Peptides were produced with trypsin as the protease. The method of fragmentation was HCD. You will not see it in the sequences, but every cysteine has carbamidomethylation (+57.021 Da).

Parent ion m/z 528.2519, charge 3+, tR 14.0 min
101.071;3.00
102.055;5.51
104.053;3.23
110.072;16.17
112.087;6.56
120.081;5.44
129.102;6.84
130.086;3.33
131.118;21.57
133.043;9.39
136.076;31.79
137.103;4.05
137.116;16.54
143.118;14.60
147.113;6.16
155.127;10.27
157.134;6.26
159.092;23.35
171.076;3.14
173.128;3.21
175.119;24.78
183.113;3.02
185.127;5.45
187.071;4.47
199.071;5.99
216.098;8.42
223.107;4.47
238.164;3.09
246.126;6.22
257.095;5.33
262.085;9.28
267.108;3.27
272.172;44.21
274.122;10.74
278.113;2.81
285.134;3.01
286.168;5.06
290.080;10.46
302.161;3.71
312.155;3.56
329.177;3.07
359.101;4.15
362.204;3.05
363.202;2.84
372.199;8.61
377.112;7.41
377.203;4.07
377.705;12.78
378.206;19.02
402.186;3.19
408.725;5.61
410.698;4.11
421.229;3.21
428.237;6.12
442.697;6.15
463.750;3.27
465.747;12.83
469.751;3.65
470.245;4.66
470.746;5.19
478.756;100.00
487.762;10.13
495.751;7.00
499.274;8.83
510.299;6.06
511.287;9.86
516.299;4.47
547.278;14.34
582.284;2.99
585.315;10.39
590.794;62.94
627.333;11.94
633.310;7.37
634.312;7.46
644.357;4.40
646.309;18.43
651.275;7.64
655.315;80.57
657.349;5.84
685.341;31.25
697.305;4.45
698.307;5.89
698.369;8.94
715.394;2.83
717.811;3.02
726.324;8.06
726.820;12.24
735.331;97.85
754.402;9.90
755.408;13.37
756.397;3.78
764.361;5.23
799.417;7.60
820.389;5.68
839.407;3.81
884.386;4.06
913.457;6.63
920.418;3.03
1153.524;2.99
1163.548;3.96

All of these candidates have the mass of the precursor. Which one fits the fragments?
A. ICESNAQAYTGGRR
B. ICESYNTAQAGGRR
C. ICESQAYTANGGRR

It's B: ICESYNTAQAGGRR.

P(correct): 99%
What each peak is: 101.071 = imm Q, 102.055 = imm E, 112.087 = imm R-NH3, 133.043 = imm C(cam), 136.076 = imm Y, 175.119 = y1, 216.098 = internal NT, 246.126 = a2, 262.085 = internal CE-CO, 274.122 = b2, 278.113 = internal YN, 290.080 = internal CE, 359.101 = internal CES-H2O, 377.112 = internal CES, 408.725 = y8²⁺, 428.237 = y4-NH3, 465.747 = y9²⁺, 499.274 = y5-NH3, 516.299 = y5, 547.278 = y10²⁺, 582.284 = y11-NH3²⁺, 590.794 = y11²⁺, 627.333 = y6-NH3, 644.357 = y6, 646.309 = y12-H2O²⁺, 655.315 = y12²⁺, 698.369 = y7-NH3, 715.394 = y7, 726.324 = y13-H2O²⁺, 726.820 = y13-NH3²⁺, 735.331 = y13²⁺, 799.417 = y8-NH3, 913.457 = y9-NH3, 1163.548 = y11-NH3